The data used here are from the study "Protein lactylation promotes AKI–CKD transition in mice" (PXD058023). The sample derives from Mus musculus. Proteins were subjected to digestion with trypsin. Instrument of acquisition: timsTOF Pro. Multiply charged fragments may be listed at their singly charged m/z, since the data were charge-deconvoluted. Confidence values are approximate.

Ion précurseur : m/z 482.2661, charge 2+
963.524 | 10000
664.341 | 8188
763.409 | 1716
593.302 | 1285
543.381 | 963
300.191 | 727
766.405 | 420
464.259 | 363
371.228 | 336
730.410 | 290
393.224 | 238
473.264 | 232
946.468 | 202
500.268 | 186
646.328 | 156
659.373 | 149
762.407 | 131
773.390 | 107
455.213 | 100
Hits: {"K(+72.02)VAEAFAR": "likely"}
Peak labels:
b2	300.191
b3	371.228
y3	393.224
y4	464.259
p-H2O²⁺	473.264
b4	500.268
y5	593.302
y6-H2O	646.328
y6	664.341
y7	763.409
p	963.524